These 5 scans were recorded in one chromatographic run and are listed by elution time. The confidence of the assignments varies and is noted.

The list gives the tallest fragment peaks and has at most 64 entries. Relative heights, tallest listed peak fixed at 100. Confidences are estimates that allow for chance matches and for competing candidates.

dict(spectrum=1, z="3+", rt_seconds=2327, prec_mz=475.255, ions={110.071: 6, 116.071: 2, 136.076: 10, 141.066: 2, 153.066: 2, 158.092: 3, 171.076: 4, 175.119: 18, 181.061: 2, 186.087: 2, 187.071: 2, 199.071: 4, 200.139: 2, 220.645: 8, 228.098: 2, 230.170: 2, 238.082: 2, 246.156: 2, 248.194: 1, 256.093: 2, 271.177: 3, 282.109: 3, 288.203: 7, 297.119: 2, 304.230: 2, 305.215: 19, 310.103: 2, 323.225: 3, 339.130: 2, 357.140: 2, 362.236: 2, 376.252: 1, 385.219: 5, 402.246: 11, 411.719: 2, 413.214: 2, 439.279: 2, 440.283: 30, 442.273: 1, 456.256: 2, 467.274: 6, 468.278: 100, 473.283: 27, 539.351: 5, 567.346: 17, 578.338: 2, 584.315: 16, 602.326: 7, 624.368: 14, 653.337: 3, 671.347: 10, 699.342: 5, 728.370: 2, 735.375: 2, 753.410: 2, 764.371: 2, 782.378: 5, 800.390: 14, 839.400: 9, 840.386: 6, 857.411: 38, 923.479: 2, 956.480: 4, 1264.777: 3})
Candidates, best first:
#1 (tmtpro)-YVGES(-h2o)EANIR - probable
Cleavages seen: 9 of 9
Observed mass: 1422.743 Da
Ion assignments: 136.076 Imm-Y, 158.092 y1-NH3, 171.076 int(ES(-h2o)-CO), 175.119 y1, 181.061 int(ES(-h2o)-H2O), 186.087 int(AN), 187.071 int(GE), 199.071 int(ES(-h2o)), 238.082 int(GES(-h2o)-H2O), 256.093 int(GES(-h2o)), 271.177 y2-NH3, 288.203 y2, 305.215 cleaved tag, 385.219 y3-NH3, 402.246 y3, 440.283 a1, 456.256 y4-NH3, 468.278 b1, 473.283 y4, 539.351 a2, 567.346 b2, 584.315 y5-H2O, 602.326 y5, 624.368 b3, 653.337 y6-H2O, 671.347 y6, 753.410 b4, 782.378 y7-H2O, 800.390 y7, 839.400 y8-H2O, 840.386 y8-NH3, 857.411 y8, 956.480 y9

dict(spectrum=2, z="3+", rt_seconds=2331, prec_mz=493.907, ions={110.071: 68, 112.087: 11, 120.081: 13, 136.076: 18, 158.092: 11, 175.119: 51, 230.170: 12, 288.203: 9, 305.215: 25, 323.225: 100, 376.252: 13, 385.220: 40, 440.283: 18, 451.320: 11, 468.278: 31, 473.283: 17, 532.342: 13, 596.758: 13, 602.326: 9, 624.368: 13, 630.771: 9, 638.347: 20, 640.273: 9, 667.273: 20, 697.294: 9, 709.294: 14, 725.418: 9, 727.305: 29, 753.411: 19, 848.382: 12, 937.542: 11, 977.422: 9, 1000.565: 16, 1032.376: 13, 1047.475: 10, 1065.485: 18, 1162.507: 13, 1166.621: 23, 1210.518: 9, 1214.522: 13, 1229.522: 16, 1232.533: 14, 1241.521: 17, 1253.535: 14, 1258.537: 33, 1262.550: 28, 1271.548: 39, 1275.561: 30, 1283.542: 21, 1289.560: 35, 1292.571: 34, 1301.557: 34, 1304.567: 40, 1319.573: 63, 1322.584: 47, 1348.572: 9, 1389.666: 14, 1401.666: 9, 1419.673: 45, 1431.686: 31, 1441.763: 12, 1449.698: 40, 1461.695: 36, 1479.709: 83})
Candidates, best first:
#1 (tmtpro)-YVGESEANIR + a calcium ion in place of two protons (+37.947 Da) (site open) - probable
Observed mass: 1478.699 Da
Ion assignments: 112.087 Imm-R-NH3, 136.076 Imm-Y, 158.092 y1-NH3, 175.119 y1, 288.203 y2, 305.215 cleaved tag, 385.220 y3-NH3, 440.283 a1, 468.278 b1, 473.283 y4, 624.368 b3, 640.273 y5, 709.294 y6-H2O, 725.418 a4, 727.305 y6, 753.411 b4, 1479.709 precursor

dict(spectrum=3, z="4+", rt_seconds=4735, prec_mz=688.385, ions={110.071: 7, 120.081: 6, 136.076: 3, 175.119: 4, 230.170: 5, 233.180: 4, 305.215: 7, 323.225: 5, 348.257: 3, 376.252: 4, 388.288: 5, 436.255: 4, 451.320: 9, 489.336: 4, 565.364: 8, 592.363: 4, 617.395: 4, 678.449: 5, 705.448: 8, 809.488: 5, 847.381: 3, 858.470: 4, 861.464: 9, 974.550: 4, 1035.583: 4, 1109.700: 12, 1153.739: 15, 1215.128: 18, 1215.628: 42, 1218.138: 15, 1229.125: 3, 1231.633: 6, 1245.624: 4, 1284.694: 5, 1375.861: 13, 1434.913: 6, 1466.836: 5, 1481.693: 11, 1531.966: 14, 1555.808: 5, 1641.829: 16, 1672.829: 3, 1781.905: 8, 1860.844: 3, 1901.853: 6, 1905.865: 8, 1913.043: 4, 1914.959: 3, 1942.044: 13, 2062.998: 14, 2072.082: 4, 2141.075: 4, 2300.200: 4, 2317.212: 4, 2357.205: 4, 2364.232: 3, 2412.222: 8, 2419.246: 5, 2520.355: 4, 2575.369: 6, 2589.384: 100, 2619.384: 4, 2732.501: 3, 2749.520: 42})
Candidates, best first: none found
Observed mass: 2749.511 Da

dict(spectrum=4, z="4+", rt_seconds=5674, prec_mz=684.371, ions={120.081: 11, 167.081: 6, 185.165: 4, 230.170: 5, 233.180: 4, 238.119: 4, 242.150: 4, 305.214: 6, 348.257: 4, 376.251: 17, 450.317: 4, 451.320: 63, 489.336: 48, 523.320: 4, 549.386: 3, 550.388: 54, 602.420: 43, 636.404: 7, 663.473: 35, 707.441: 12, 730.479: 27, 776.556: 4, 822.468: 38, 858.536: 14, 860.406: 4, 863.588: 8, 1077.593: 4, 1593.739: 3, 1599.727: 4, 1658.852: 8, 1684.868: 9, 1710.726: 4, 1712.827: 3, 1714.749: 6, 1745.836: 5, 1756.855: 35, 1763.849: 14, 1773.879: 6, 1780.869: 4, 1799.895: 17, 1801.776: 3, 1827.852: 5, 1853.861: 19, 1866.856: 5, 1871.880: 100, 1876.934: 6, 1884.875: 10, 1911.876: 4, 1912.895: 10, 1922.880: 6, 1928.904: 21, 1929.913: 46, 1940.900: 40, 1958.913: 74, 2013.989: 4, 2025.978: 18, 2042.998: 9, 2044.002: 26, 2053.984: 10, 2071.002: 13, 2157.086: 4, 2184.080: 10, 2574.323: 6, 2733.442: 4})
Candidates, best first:
#1 (tmtpro)-AILQQLGLNSTC(cam)DDSILVK(tmtpro) + a calcium ion in place of two protons (+37.947 Da) (site open) - probable
Observed mass: 2733.455 Da
Ion assignments: 242.150 int(LQ), 305.214 cleaved tag, 348.257 a1, 376.251 b1, 451.320 y1, 489.336 b2, 550.388 y2, 602.420 b3, 663.473 y3, 730.479 b4, 776.556 y4, 858.536 b5, 863.588 y5, 1593.739 y11, 1745.836 y13-H2O, 1756.855 b13, 1763.849 y13, 1853.861 b14-H2O, 1871.880 b14, 1876.934 y14, 1940.900 b15-H2O, 1958.913 b15, 2053.984 b16-H2O

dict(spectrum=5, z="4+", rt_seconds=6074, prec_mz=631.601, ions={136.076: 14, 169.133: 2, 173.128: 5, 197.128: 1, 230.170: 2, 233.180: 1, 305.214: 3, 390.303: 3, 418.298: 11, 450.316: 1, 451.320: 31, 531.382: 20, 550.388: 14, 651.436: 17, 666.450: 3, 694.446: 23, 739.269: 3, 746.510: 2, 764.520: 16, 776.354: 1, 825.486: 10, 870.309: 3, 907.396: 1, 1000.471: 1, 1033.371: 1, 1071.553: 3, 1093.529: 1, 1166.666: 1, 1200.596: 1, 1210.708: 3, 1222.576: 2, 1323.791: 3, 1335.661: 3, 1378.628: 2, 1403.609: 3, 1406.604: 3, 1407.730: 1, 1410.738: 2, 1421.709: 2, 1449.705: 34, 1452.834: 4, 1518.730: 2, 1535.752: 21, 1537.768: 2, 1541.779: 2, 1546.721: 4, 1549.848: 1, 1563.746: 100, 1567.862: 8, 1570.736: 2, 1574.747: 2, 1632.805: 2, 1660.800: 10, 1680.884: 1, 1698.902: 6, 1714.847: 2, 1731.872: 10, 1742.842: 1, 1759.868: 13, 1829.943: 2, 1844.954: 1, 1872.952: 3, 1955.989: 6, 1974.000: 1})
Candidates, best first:
#1 (tmtpro)-ILYMMDEINNPVLTVK(tmtpro) plus a sodium ion in place of a proton (+21.982 Da), site not determined - probable
Observed mass: 2522.375 Da
Ion assignments: 136.076 Imm-Y, 169.133 int(PV-CO), 197.128 int(PV), 305.214 cleaved tag, 390.303 a1, 418.298 b1, 451.320 y1, 531.382 b2, 550.388 y2, 651.436 y3, 666.450 a3, 694.446 b3, 746.510 y4-H2O, 764.520 y4, 825.486 b4, 1071.553 b6, 1222.576 b7, 1335.661 b8, 1421.709 a9, 1449.705 b9, 1452.834 y10, 1535.752 a10, 1546.721 b10-NH3, 1549.848 y11-H2O, 1563.746 b10, 1567.862 y11, 1632.805 a11, 1660.800 b11, 1680.884 y12-H2O, 1698.902 y12, 1731.872 a12, 1742.842 b12-NH3, 1759.868 b12, 1829.943 y13, 1844.954 a13, 1872.952 b13, 1955.989 b14-H2O, 1974.000 b14

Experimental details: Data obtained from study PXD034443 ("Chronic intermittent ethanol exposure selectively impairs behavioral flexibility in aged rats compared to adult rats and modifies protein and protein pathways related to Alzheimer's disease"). The biological source of the sample is Rattus norvegicus. The sample: material: hippocampus; time: aged (70 weeks old at start); tmt mix: ethanol gavage and water gavage rats; fraction: 15. Digestion of the proteins employed trypsin. Spectra from Q Exactive HF.